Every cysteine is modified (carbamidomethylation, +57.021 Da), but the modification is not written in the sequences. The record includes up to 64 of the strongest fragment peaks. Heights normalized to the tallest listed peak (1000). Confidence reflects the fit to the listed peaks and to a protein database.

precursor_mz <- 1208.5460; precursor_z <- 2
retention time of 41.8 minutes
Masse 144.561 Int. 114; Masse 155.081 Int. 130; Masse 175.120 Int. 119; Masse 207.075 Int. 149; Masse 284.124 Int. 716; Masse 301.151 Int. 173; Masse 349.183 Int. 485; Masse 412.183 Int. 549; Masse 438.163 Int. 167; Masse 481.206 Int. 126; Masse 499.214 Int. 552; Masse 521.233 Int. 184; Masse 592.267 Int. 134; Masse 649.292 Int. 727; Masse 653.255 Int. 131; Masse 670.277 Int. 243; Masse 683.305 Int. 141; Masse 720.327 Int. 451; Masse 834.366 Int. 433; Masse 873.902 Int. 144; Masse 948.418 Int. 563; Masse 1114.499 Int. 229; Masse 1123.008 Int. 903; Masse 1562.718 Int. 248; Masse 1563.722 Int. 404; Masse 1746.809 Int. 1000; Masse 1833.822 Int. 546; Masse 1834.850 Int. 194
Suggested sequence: GNPGEQSPSPEQFINNAGAGDSSR
Confidence: very high, 99%
Intensity explained: 91% | Precursor neutral mass: 2415.077 Da | Residues the ladder does not order: G1-N2, P3-Q6, P8-S9, P10-I14, G20-D21
What each peak is: 155.081 int PG | 175.120 y1 | 284.124 int PGE | 349.183 y3 | 412.183 int PGEQ | 438.163 b5-17 | 499.214 int PGEQS | 521.233 y5 | 592.267 y6 | 649.292 y7 | 653.255 b7-17 | 670.277 b7 | 720.327 y8 | 834.366 y9 | 873.902 y17^2 | 948.418 y10 | 1114.499 y22-17^2 | 1123.008 y22^2 | 1562.718 y15 | 1563.722 y15 iso1 | 1746.809 y17 | 1833.822 y18

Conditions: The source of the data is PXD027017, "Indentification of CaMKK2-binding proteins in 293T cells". Taxon: Homo sapiens. Flag immunoprecipitation from 293T cells overexpressing Flag-EV or Flag-CaMKK2; SDS-PAGE separation, in-gel digestion, peptide extraction; LC-MS/MS on Q Exactive; Proteome Discoverer 2.1. Sample details: strain: HEK293T; material: cells; genotype: Flag empty vector; treatment: pull-down control (Flag empty vector); extract: anti-Flag immunoprecipitate. The proteins were cleaved with trypsin. The mass spectrometer used was Q Exactive, with HCD as the fragmentation method.